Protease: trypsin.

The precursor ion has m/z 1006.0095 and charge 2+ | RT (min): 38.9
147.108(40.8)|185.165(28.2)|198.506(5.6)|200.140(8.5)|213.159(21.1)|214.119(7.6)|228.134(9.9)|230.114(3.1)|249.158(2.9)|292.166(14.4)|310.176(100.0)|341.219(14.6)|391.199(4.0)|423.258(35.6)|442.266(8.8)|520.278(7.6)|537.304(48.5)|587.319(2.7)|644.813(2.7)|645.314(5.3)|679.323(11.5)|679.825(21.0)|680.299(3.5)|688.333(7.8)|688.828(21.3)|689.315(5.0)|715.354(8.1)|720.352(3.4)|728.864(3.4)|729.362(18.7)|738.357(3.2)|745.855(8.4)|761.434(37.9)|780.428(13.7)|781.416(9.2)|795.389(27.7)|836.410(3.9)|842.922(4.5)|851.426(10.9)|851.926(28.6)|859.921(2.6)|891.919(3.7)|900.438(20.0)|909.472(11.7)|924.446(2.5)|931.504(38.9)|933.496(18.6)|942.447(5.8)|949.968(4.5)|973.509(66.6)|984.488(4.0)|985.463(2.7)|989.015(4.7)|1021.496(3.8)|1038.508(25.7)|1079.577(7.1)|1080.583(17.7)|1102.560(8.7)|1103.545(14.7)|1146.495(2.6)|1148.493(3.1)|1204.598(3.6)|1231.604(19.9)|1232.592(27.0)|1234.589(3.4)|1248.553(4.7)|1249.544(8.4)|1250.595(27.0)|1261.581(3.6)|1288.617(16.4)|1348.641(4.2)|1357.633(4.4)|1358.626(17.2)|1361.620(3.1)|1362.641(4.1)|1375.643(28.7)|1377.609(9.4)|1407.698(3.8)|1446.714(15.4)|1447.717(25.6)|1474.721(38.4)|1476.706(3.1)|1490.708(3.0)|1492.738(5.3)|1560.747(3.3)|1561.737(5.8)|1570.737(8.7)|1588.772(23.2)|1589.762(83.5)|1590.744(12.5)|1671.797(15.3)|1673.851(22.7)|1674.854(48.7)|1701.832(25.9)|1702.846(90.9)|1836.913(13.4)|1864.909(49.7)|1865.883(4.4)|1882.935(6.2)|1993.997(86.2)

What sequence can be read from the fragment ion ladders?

Neutral mass 2010.004 Da (precursor m/z 1006.0095, 2+).

y ladder (C-terminus first), start = water + proton (19.018):
y2 310.176: +291.158 = a gap, perhaps K + Y
y3 423.258: +113.082 = L/I
y4 537.304: +114.046 = N
y(n) 780.428: +243.124 = a gap, perhaps D + K, or R + S
y(n) 909.472: +129.044 = E
y(n) 1038.508: +129.036 = E
y(n) 1250.595: +212.087 = a gap, perhaps D + P
Interval from the last y ion to the full peptide (MH+): 760.42 = an unresolved gap

b ions, from the N-terminus, starting at a proton (1.007):
b2 213.159: +212.152 = a gap, perhaps L/I + V
b3 341.219: +128.060 = Q
b4 442.266: +101.047 = T
b6 761.434: +319.168 = a gap, perhaps R + Y
b8 973.509: +212.075 = a gap, perhaps D + P
b9 1102.560: +129.051 = E
b10 1231.604: +129.044 = E
b11 1288.617: +57.013 = G
b12 1375.643: +87.026 = S
b13 1474.721: +99.078 = V
b14 1588.772: +114.051 = N
b16 1864.909: +276.137 = a gap, perhaps L/I + Y
Step from the last b ion to MH+ less water: 128.09 = K

From b 1864.909, y 310.176 and the neutral mass: 163.07 = Y

These steps get as far as <gap 212.152>QT<gap 319.168><gap 212.075>EEGSVNLYK, leaving the gaps open. L = Leu or Ile.

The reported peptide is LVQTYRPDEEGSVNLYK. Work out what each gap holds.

Gap 212.152 -> LV (212.152)
Gap 319.168 -> YR (319.164)
Gap 212.075 -> PD (212.080)
Calculated mass 2010.006 Da; observed 2010.004 Da.

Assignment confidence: 0.99
Ion assignments:
310.176  y2
973.509  b8
1864.909  b16
537.304  y4
1474.721  b13
761.434  b6
423.258  y3
1375.643  b12
185.165  a2
1232.592  y11-H2O
1250.595  y11
1701.832  b15
1038.508  y9
1588.772  b14
1673.851  a15
213.159  b2
679.825  b12-NH3++
1231.604  b10
729.362  b13-NH3++
1358.626  b12-NH3
1288.617  b11
341.219  b3
292.166  y2-H2O
780.428  y7
1836.913  a16
909.472  y8
679.323  b12-H2O++
851.426  b15++
228.134  int VQ
442.266  b4
1102.560  b9
1570.737  b14-H2O
200.140  int VQ-CO
688.333  b12++
520.278  y4-NH3
214.119  int VN
842.922  b15-NH3++
1357.633  b12-H2O
391.199  int NLY
1021.496  y9-NH3
728.864  b13-H2O++
230.114  int QT
587.319  b5-H2O
644.813  b11++
924.446  b16-NH3++